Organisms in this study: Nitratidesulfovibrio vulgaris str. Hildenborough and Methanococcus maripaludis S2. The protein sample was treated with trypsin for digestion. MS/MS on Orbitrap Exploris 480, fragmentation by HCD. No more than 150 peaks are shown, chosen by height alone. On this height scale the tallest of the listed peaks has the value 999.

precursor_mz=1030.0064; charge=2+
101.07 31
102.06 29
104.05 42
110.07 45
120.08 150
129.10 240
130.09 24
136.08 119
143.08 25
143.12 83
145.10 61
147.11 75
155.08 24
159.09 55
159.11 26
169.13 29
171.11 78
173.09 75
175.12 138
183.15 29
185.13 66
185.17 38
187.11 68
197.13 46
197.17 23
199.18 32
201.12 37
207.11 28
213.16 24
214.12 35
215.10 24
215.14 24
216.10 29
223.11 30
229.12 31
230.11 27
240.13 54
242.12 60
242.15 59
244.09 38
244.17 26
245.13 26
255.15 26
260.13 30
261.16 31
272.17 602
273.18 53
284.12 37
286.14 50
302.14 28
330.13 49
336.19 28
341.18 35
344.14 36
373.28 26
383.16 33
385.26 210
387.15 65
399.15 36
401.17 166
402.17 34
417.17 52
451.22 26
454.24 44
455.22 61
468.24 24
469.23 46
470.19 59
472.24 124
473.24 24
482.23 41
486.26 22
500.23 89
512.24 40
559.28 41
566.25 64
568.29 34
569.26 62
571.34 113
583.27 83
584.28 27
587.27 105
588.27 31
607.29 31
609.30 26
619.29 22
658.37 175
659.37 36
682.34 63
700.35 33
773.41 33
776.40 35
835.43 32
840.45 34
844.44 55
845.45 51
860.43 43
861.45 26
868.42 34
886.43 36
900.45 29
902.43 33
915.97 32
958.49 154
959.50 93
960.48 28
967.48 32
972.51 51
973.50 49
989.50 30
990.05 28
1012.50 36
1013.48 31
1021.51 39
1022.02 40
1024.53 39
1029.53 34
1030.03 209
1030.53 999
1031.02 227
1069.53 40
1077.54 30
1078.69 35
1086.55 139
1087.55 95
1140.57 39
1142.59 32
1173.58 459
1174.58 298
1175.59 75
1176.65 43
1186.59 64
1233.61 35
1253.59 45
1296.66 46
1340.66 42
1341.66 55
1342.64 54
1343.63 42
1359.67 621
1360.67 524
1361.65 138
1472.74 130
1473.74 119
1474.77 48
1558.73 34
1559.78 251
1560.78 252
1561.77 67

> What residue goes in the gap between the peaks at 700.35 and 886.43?
Gap: 186.08 | Match: tryptophan (W) | Residue mass: 186.08

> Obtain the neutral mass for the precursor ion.
Subtract 1.00728 from the m/z and multiply the result by 2: 2057.998 Da.

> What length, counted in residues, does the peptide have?
17 residues.

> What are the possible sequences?
GLDDVSIWSQNWSWIPR
Assignment confidence: 99%

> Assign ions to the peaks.
y10 (1359.67) | y2 (272.17) | y10 isotope (1360.67) | y9 (1173.58) | y9 isotope (1174.58) | y12 isotope (1560.78) | y12 (1559.78) | y3 (385.26) | y5 (658.37) | b4 (401.17) | y7 (958.49) | y8 (1086.55) | y1 (175.12) | y11 (1472.74) | a5 (472.24) | y11 isotope (1473.74) | y4 (571.34) | b6 (587.27) | y7 isotope (959.50) | b5 (500.23) | a2 (143.12) | b2 (171.11) | y9 2nd isotope (1175.59) | int(VS) (187.11) | y12 2nd isotope (1561.77) | b7-H2O (682.34) | b6-H2O (569.26) | y6 (844.44) | y10-H2O (1341.66) | Imm-W (159.09) | y10-NH3 (1342.64) | y2 isotope (273.18) | y6 isotope (845.45) | b3 (286.14) | int(DDV) (330.13) | b5-H2O (482.23) | a6 (559.28) | y8-NH3 (1069.53) | int(SI) (201.12) | int(DVS-H2O) (284.12) | int(LDD) (344.14) | b8 (886.43) | y5 isotope (659.37) | b4 isotope (402.17) | b8-H2O (868.42) | b7 (700.35) | b4-H2O (383.16) | int(LD) (229.12) | b6 isotope (588.27) | Imm-Q (101.07) | int(SQ) (216.10) | int(DVS) (302.14) | int(VS-CO) (159.11) | y2-NH3 (255.15) | int(DV) (215.10) | a5 isotope (473.24)

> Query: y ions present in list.
y1, y2, y3, y4, y5, y6, y7, y8, y9, y10, y11 and y12.

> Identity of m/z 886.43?
The peak at m/z 886.43 belongs to b8, i.e. the first 8 residues (GLDDVSIW), charge 1+.

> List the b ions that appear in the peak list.
b2, b3, b4, b5, b6, b7 and b8.